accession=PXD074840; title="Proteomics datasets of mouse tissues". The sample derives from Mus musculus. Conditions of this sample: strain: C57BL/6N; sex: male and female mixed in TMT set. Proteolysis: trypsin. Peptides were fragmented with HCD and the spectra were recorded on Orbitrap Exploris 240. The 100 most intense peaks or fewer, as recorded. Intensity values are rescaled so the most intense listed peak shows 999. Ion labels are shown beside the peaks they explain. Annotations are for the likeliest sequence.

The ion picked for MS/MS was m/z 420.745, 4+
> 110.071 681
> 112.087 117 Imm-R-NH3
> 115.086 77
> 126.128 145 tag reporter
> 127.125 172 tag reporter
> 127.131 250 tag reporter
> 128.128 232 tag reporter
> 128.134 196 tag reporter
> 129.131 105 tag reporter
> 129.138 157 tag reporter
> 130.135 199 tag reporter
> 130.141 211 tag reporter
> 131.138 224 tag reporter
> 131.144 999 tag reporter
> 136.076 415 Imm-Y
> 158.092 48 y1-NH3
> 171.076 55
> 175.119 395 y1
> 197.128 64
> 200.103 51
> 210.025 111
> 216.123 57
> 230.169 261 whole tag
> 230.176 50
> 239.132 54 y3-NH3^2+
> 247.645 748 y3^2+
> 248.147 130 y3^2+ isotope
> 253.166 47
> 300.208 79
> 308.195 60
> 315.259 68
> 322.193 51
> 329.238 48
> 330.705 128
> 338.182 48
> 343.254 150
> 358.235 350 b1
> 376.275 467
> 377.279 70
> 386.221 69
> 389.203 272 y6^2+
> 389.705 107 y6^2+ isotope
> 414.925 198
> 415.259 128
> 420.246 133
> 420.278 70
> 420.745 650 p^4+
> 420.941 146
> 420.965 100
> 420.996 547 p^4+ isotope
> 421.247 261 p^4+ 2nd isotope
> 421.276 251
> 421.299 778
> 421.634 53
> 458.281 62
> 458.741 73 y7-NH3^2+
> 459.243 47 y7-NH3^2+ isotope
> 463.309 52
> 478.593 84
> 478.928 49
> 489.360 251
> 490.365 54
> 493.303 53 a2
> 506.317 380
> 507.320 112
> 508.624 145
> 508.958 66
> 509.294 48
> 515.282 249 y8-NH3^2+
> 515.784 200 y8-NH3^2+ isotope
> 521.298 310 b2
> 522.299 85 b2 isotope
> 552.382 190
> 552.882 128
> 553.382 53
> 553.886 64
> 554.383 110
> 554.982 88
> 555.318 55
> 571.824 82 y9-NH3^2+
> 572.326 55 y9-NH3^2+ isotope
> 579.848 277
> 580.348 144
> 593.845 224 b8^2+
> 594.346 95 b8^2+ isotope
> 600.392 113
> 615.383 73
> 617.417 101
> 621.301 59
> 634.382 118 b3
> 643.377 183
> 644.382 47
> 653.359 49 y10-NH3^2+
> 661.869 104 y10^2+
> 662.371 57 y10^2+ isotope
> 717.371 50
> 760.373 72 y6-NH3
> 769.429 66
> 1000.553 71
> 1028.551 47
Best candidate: [TMT6plex]-QYLLRPGEYRR
Posterior probability: 99%
Also possible: none found
Calculated mass: 1678.9470 Da
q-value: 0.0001
Observed mass: 1678.951 Da
Order not shown by the fragments: L4-R5, P6-E8, Y9-R10